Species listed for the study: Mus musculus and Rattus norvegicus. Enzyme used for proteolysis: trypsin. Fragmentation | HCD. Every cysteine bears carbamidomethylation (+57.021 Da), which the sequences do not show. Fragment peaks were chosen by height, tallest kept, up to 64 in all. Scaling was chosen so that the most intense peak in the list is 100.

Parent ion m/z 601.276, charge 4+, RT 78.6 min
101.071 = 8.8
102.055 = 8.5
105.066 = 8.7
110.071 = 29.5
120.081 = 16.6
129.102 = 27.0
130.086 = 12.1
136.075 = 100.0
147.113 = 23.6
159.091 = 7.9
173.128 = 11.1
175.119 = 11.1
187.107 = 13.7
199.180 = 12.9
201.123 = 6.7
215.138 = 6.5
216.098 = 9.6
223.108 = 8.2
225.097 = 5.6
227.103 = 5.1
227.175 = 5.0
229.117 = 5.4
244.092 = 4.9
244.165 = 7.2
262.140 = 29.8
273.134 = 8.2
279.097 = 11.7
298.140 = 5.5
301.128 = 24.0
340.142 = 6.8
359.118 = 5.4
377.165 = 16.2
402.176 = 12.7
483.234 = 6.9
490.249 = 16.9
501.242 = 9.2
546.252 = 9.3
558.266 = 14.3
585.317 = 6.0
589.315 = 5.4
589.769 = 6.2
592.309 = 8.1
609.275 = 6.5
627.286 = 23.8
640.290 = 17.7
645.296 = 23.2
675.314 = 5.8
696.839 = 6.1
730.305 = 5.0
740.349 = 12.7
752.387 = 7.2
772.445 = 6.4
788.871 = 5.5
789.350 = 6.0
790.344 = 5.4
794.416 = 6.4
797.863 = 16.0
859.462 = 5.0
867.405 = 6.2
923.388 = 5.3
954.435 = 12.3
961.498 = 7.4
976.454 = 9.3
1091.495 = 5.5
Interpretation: HYTVGSYDSLTSHSDYVIDDK
Chance of being right: 0.99
Intensity explained: 72%
Bonds covered: 19 of 20
Precursor neutral mass: 2401.075 Da
Marked peaks:
101.071 = 8.8 n/a
102.055 = 8.5 n/a
105.066 = 8.7 n/a
110.071 = 29.5 imm H
120.081 = 16.6 n/a
129.102 = 27.0 y1-H2O
130.086 = 12.1 y1-NH3
136.075 = 100.0 imm Y
147.113 = 23.6 y1
159.091 = 7.9 n/a
173.128 = 11.1 TV-CO internal
175.119 = 11.1 n/a
187.107 = 13.7 n/a
199.180 = 12.9 n/a
201.123 = 6.7 TV internal
215.138 = 6.5 LT internal
216.098 = 9.6 n/a
223.108 = 8.2 n/a
225.097 = 5.6 SH internal
227.103 = 5.1 n/a
227.175 = 5.0 n/a
229.117 = 5.4 ID internal
244.092 = 4.9 n/a
244.165 = 7.2 n/a
262.140 = 29.8 y2
273.134 = 8.2 a2
279.097 = 11.7 YD internal
298.140 = 5.5 n/a
301.128 = 24.0 b2
340.142 = 6.8 n/a
359.118 = 5.4 n/a
377.165 = 16.2 y3
402.176 = 12.7 b3
483.234 = 6.9 b4-H2O
490.249 = 16.9 y4
501.242 = 9.2 b4
546.252 = 9.3 y9^2
558.266 = 14.3 b5
585.317 = 6.0 n/a
589.315 = 5.4 y5
589.769 = 6.2 y10^2
592.309 = 8.1 n/a
609.275 = 6.5 n/a
627.286 = 23.8 b6-H2O
640.290 = 17.7 y11^2
645.296 = 23.2 b6
675.314 = 5.8 n/a
696.839 = 6.1 y12^2
730.305 = 5.0 n/a
740.349 = 12.7 y13^2
752.387 = 7.2 y6
772.445 = 6.4 n/a
788.871 = 5.5 n/a
789.350 = 6.0 y14-NH3^2
790.344 = 5.4 b7-H2O
794.416 = 6.4 n/a
797.863 = 16.0 y14^2
859.462 = 5.0 n/a
867.405 = 6.2 y7
923.388 = 5.3 b8
954.435 = 12.3 y8
961.498 = 7.4 n/a
976.454 = 9.3 n/a
1091.495 = 5.5 y9